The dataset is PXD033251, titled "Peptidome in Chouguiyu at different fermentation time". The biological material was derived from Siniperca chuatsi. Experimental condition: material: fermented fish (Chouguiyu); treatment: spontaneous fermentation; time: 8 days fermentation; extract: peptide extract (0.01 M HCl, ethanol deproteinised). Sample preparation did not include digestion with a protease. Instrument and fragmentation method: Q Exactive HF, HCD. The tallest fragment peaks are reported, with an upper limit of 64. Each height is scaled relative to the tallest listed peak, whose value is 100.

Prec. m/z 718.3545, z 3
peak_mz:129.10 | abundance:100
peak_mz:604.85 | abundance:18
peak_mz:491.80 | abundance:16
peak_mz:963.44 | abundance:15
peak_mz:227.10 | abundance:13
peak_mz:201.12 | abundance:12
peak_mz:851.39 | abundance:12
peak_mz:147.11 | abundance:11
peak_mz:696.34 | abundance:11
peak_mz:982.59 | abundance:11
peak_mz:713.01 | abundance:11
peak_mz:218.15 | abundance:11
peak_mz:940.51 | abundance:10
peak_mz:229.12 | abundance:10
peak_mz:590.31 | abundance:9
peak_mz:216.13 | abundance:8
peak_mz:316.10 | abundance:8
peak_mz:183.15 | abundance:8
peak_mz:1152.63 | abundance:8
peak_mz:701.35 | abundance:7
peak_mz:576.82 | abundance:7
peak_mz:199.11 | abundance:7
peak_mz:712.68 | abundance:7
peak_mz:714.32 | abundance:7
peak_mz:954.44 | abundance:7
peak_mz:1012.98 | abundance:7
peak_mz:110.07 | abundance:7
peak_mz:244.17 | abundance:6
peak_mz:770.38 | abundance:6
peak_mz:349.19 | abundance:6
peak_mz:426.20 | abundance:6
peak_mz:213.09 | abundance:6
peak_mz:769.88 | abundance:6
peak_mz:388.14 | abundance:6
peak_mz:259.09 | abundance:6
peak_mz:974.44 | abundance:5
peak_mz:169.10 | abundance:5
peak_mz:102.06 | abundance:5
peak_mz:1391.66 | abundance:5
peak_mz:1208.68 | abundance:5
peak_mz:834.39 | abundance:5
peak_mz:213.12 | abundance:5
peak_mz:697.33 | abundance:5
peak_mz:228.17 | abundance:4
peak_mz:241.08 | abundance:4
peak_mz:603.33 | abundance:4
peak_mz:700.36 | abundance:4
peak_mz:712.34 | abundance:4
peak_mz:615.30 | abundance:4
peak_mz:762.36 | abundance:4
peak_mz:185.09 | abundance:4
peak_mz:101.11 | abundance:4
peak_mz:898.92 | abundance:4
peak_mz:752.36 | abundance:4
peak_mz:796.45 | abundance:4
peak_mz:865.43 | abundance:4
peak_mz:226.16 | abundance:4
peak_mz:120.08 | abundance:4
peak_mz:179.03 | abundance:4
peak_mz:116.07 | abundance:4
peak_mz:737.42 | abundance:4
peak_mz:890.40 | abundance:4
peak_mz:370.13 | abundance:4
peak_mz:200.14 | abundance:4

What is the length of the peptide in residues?
18 amino acid residues.

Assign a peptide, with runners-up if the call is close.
{"KVEEEFPDLSKHNNHMAK": "99%"}

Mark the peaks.
101.11 = a1, 102.06 = imm E, 110.07 = imm H, 120.08 = imm F, 129.10 = y1-18, 147.11 = y1, 200.14 = y2-18, 201.12 = y2-17, 218.15 = y2, 228.17 = b2, 349.19 = y3, 370.13 = internal EEE-18, 388.14 = internal EEE, 426.20 = y7^2+, 590.31 = y10^2+, 615.30 = b5, 696.34 = y12^2+, 712.34 = prec-18^3+, 712.68 = prec-17^3+, 713.01 = prec-17^3+ iso1, 714.32 = y6, 762.36 = b6, 769.88 = y13^2+, 770.38 = y13^2+ iso1, 834.39 = b14^2+, 851.39 = y7, 890.40 = y15-17^2+, 898.92 = y15^2+, 954.44 = y16-18^2+, 963.44 = y16^2+, 974.44 = b8, 1012.98 = y17^2+, 1391.66 = y12

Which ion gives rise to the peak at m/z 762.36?
You are looking at b6 at m/z 762.36, which corresponds to the first 6 residues (KVEEEF), charge 1+.

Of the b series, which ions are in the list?
b2, b5, b6, b8 and b14.